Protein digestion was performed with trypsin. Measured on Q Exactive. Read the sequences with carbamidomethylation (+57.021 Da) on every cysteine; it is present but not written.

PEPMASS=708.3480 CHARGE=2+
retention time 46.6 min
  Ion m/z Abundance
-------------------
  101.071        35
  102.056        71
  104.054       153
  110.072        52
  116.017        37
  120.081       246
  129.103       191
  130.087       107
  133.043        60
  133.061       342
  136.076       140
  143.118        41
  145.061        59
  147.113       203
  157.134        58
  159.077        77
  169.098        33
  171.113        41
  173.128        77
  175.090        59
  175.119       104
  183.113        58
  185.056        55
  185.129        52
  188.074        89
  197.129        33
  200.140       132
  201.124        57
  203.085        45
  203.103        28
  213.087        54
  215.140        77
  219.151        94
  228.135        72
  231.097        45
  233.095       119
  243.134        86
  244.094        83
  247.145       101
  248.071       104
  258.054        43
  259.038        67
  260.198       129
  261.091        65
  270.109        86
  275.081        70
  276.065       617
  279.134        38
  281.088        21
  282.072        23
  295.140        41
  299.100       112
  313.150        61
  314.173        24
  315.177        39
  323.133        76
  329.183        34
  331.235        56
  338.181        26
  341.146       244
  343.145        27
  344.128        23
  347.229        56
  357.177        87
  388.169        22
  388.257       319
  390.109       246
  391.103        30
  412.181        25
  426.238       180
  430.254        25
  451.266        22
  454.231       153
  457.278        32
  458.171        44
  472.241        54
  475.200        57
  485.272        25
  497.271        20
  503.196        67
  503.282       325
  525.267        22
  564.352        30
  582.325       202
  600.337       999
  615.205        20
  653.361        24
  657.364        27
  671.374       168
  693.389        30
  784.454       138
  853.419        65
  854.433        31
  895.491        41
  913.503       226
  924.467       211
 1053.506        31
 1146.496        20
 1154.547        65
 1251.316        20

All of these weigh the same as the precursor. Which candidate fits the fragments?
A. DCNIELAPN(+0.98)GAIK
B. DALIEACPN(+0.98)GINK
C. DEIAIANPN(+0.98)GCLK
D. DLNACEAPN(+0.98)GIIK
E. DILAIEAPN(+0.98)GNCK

The answer is A.

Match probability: 99%
Fragment assignments:
  600.337 y6
  276.065 b2
  503.282 y5
  388.257 y4
  390.109 b3
  341.146 internal APN(+0.98)G
  913.503 y9
  147.113 y1
  129.103 y1-H2O
  671.374 y7
  454.231 internal PN(+0.98)GAI
  784.454 y8
  260.198 y2
  130.087 y1-NH3
  248.071 a2
  357.177 internal NIE
  270.109 internal PN(+0.98)G
  244.094 internal N(+0.98)GA
  102.056 Imm-E
  503.196 b4
  133.043 Imm-C(cam)
  475.200 a4
  331.235 y3
  258.054 b2-H2O
  895.491 y9-H2O
  314.173 internal ELA
  388.169 internal CNI
  615.205 b5-NH3